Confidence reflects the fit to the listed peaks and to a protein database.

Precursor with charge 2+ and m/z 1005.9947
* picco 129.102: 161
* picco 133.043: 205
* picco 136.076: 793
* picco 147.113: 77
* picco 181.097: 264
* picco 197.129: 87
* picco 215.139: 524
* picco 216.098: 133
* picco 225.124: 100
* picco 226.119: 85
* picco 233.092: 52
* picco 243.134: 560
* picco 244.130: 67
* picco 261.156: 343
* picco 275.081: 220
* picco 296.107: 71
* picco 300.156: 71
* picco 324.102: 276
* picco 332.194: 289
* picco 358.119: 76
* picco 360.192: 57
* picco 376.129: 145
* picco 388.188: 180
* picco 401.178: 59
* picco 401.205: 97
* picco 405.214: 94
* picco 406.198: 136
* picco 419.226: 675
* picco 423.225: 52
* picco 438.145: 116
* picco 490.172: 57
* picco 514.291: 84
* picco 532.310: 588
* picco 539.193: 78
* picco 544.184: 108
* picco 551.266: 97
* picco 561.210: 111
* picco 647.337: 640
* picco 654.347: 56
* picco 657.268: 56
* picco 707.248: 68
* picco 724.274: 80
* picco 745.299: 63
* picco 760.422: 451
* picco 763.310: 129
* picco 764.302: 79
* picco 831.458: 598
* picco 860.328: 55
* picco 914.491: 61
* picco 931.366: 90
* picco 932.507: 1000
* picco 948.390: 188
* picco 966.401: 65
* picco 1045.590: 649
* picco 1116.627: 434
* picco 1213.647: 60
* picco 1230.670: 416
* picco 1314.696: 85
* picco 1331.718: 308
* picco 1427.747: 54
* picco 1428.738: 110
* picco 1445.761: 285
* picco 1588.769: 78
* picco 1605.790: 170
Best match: ELYC(+57.02)NTNALTALDLSANK
Probability: 99%
Formula: C85H139N23O31S
Precursor error: +1.0 ppm
Explained intensity: 88%
Cleavages seen: 16 of 17
Stretches of unproven order: E1-L2
Fragment matches: y1-18 129.102 | imm C(cam) 133.043 | imm Y 136.076 | y1 147.113 | a2 215.139 | NT internal 216.098 | b2-18 225.124 | b2 243.134 | y2-17 244.130 | y2 261.156 | C(+57.02)N internal 275.081 | YC(+57.02)-28 internal 296.107 | ALD internal 300.156 | YC(+57.02) internal 324.102 | y3 332.194 | C(+57.02)NT-18 internal 358.119 | C(+57.02)NT internal 376.129 | b3-18 388.188 | NTNA internal 401.178 | TALD internal 401.205 | b3 406.198 | y4 419.226 | YC(+57.02)N internal 438.145 | C(+57.02)NTN internal 490.172 | y5 532.310 | YC(+57.02)NT internal 539.193 | y6 647.337 | y7 760.422 | b6-18 763.310 | y8 831.458 | y9-18 914.491 | y9 932.507 | b8-18 948.390 | b8 966.401 | y10 1045.590 | y11 1116.627 | y12-17 1213.647 | y12 1230.670 | y13-17 1314.696 | y13 1331.718 | y14-18 1427.747 | y14-17 1428.738 | y14 1445.761 | y15-17 1588.769 | y15 1605.790

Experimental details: Material from Prevotella intermedia ATCC 25611 = DSM 20706 was analysed. Recorded for this sample: strain: ATCC 25611. The sample was digested using trypsin. Data acquired on Orbitrap Fusion Lumos.